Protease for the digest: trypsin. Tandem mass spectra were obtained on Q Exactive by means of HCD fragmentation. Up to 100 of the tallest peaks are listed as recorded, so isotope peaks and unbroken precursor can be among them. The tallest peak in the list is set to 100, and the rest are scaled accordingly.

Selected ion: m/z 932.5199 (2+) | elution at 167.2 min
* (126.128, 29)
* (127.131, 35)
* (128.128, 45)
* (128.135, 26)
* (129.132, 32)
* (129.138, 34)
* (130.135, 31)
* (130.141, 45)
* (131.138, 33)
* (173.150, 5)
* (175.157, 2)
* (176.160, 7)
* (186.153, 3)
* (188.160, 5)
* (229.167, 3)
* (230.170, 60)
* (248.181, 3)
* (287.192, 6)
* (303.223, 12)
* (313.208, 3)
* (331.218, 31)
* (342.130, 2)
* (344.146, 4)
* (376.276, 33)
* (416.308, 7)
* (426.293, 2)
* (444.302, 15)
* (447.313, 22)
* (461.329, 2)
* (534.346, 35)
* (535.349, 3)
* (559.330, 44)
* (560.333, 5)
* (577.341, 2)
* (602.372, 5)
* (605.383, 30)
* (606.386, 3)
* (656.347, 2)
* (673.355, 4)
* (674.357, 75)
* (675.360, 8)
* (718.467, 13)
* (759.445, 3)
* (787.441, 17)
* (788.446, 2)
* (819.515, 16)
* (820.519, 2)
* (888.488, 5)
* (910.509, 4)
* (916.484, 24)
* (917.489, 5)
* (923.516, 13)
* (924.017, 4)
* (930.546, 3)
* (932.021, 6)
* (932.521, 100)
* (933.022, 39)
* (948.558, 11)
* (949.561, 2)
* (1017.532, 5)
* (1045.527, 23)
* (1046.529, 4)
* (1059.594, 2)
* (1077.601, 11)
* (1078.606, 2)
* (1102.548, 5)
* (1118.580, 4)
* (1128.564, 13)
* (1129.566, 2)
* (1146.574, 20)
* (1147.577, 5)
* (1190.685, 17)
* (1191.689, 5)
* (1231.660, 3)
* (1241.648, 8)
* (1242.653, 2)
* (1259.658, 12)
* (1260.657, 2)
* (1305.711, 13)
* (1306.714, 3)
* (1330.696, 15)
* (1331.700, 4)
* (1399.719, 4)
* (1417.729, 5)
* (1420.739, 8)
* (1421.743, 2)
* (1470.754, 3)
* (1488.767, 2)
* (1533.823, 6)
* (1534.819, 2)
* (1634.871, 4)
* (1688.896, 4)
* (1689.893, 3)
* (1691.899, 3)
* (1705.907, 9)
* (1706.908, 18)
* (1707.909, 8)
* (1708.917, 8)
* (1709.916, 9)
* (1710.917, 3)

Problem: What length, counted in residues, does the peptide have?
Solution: 13 residues long.

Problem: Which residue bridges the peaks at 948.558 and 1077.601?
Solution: Gap of 129.043 observed, consistent with residue mass 129.043 for glutamate (E).

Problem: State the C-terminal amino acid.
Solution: That is lysine (K).

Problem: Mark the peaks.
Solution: 376.276 -> y1 +K(tmt); 447.313 -> y2 +A; 534.346 -> y3 +S; 605.383 -> y4 +A; 718.467 -> y5 +L; 819.515 -> y6 +T; 948.558 -> y7 +E; 1077.601 -> y8 +E; 1190.685 -> y9 +L; 1305.711 -> y10 +D; 1420.739 -> y11 +D; 1533.823 -> y12 +I; 331.218 -> b1 +(tmt)-T; 444.302 -> b2 +I; 559.330 -> b3 +D; 674.357 -> b4 +D; 787.441 -> b5 +L; 916.484 -> b6 +E; 1045.527 -> b7 +E; 1146.574 -> b8 +T; 1259.658 -> b9 +L; 1330.696 -> b10 +A; 1417.729 -> b11 +S; 1488.767 -> b12 +A; 930.546 -> y7-H2O; 1059.594 -> y8-H2O; 426.293 -> b2-H2O; 656.347 -> b4-H2O; 1128.564 -> b8-H2O; 1241.648 -> b9-H2O; 1399.719 -> b11-H2O; 1470.754 -> b12-H2O; 303.223 -> a1; 416.308 -> a2; 759.445 -> a5; 888.488 -> a6; 1017.532 -> a7; 1118.580 -> a8; 1231.660 -> a9; 923.516 -> parent-H2O^2+; 932.521 -> parent^2+; 344.146 -> int. IDD; 230.170 -> cleaved tag; 126.128 -> reporter; 127.131 -> reporter; 128.128 -> reporter; 128.135 -> reporter; 129.132 -> reporter; 129.138 -> reporter; 130.135 -> reporter; 130.141 -> reporter; 131.138 -> reporter; 535.349 -> y3 isotope; 560.333 -> b3 isotope; 606.386 -> y4 isotope; 675.360 -> b4 isotope; 788.446 -> b5 isotope; 820.519 -> y6 isotope; 917.489 -> b6 isotope; 924.017 -> parent-H2O^2+ isotope; 933.022 -> parent^2+ isotope; 949.561 -> y7 isotope; 1046.529 -> b7 isotope; 1078.606 -> y8 isotope; 1129.566 -> b8-H2O isotope; 1147.577 -> b8 isotope; 1191.689 -> y9 isotope; 1242.653 -> b9-H2O isotope; 1260.657 -> b9 isotope; 1306.714 -> y10 isotope; 1331.700 -> b10 isotope; 1421.743 -> y11 isotope; 1534.819 -> y12 isotope

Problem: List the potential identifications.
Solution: (tmt)-TIDDLEETLASAK(tmt) (high, 99%)

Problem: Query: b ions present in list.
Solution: b1, b2, b3, b4, b5, b6, b7, b8, b9, b10, b11 and b12.

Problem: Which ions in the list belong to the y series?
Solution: y1, y2, y3, y4, y5, y6, y7, y8, y9, y10, y11 and y12.